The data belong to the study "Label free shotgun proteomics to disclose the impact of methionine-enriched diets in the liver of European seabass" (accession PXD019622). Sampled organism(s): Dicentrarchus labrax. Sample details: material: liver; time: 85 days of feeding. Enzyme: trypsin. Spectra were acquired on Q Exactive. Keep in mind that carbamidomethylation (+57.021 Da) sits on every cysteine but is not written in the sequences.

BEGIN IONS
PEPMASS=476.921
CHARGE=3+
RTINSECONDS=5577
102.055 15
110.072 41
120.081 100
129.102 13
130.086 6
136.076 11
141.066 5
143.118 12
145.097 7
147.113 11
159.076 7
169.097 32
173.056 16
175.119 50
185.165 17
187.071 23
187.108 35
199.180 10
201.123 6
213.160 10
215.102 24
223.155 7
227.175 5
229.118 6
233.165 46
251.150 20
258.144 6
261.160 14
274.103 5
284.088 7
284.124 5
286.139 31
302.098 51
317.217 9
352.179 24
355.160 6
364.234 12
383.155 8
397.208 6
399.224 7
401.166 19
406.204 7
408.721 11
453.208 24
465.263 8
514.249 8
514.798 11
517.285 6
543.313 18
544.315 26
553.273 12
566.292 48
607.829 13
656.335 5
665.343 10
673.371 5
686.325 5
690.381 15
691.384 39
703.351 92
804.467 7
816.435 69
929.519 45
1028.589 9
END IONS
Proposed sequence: VDGEVLLHLYDR
Confidence in the match: confident, 99%
Theoretical neutral mass: 1427.7409 Da
Explained intensity: 66%
Cleavages seen: 9 of 11
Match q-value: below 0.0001
Annotated peaks:
175.119 y1 +R
453.208 y3 +YD
566.292 y4 +L
703.351 y5 +H
352.179 y5++
816.435 y6 +L
408.721 y6++
929.519 y7 +L
465.263 y7++
1028.589 y8 +V
514.798 y8++
607.829 y10++ +GE
665.343 y11++ +D
215.102 b2 +VD
401.166 b4 +GE
686.325 y5-NH3
656.335 y11-H2O++
383.155 b4-H2O
187.108 a2
159.076 int. GE-CO
173.056 int. DG
185.165 int. VL-CO
187.071 int. GE
199.180 int. LL-CO
201.123 int. EV-CO
213.160 int. VL
223.155 int. LH-CO
227.175 int. LL
229.118 int. EV
251.150 int. LH
284.088 int. DGE-H2O
286.139 int. GEV
302.098 int. DGE
364.234 int. LLH
399.224 int. GEVL
102.055 Imm-E
110.072 Imm-H
136.076 Imm-Y